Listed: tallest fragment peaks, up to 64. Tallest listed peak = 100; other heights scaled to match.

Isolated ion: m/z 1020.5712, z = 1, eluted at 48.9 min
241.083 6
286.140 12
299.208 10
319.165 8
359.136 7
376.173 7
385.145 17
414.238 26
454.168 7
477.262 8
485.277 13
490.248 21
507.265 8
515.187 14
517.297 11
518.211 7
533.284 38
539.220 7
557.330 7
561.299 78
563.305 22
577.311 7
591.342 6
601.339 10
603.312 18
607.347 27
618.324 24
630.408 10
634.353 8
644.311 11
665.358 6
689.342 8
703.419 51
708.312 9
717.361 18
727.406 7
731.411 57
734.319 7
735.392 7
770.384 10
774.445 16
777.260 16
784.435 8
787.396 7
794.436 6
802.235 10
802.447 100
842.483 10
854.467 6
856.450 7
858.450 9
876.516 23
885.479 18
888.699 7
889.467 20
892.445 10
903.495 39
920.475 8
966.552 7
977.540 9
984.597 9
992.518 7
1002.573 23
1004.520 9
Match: KIGDFGLATV (0.50); else KLGDFGLATV (0.50)
The I/L forms fit the peaks equally well.
Marked peaks, taking the likeliest candidate: 286.140 int IGD; 299.208 b3; 414.238 b4; 561.299 b5; 607.347 y6; 618.324 b6; 703.419 a7; 731.411 b7; 774.445 a8; 784.435 b8-H2O; 802.447 b8; 885.479 b9-H2O; 903.495 b9; 1002.573 p-H2O

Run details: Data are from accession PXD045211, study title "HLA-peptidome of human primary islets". Organism(s): Homo sapiens. Sample conditions: material: pancreatic islets; clinical group: non-diabetic donor; treatment: none (untreated); extract: HLA class I-bound peptides (W6/32 immunoprecipitation). No protease was added before measurement. MS instrument: timsTOF SCP.